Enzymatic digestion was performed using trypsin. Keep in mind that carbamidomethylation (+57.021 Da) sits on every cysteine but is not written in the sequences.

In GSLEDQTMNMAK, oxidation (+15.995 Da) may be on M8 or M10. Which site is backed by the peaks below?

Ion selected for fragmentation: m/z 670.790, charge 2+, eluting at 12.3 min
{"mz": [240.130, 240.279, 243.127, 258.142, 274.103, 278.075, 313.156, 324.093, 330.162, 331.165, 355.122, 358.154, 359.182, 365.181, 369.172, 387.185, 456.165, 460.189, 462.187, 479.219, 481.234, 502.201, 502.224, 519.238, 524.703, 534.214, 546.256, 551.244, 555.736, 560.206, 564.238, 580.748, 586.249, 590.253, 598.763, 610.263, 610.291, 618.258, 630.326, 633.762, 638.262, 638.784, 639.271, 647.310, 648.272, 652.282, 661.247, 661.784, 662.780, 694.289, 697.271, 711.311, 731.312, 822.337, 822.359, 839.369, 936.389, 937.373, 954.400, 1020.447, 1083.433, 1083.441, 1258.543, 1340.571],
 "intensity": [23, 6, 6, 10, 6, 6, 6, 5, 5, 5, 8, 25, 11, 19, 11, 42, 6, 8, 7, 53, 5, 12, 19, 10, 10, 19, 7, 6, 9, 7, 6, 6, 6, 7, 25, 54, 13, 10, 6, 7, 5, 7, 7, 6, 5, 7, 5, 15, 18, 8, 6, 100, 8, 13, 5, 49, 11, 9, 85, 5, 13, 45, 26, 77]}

y3 at 365.181 and y4 at 479.219 will fit M10 but will not fit M8. Answer: M10 (GSLEDQTMNM(+15.99)AK).

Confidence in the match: 99%
Assignments: 711.311 [y6], 954.400 [y8], 1340.571 [precursor], 610.263 [y5], 479.219 [y4], 839.369 [y7], 1083.441 [y9], 387.185 [b4], 598.763 [y10++], 240.130 [b3-H2O], 365.181 [y3], 661.784 [precursor-H2O++], 822.337 [y7-NH3], 502.201 [b5], 936.389 [y8-H2O], 369.172 [b4-H2O], 258.142 [b3], 937.373 [y8-NH3], 731.312 [b7], 694.289 [y6-NH3], 590.253 [y10-NH3++], 633.762 [y11-NH3++], 647.310 [y6-CH4SO], 330.162 [internal SLE]